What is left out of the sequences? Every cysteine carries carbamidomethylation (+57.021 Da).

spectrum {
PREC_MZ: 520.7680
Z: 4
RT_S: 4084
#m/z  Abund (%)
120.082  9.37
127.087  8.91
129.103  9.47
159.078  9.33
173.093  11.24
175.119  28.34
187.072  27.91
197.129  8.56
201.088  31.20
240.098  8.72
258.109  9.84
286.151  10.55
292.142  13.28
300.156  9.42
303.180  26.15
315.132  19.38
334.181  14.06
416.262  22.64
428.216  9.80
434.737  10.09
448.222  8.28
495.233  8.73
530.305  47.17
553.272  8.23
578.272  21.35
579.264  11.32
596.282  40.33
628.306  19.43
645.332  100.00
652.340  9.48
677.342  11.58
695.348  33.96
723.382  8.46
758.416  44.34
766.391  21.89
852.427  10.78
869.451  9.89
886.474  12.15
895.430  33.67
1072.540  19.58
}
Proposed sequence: K[Carbamyl]HADTVAELGEQIDNLQR (tentative, 50%) or [Carbamyl]-KHADTVAELGEQIDNLQR (tentative, 40%)
The doubt is over which residue is modified.
Identified fragments under the best match:
mz,ion
175.119,y1
303.180,y2
416.262,y3
530.305,y4
645.332,y5
758.416,y6
886.474,y7
1072.540,y9
495.233,b4
596.282,b5
695.348,b6
766.391,b7
895.430,b8
448.222,b8^2+
286.151,y2-NH3
628.306,y5-NH3
869.451,y7-NH3
434.737,y7-H2O^2+
292.142,b2-NH3
578.272,b5-H2O
677.342,b6-H2O
159.078,int(AD-CO)
173.093,int(AE-CO)
187.072,int(AD)
201.088,int(AE)
240.098,int(EQ-H2O)
258.109,int(EQ)
300.156,int(VAE)
315.132,int(GEQ)
428.216,int(LGEQ)

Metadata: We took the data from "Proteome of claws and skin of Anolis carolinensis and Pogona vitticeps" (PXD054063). Species in the dataset: Anolis carolinensis and Pogona vitticeps. Experimental condition: material: back skin. The peptides result from digestion with trypsin. Which instrument and fragmentation? Orbitrap Exploris 480 and HCD.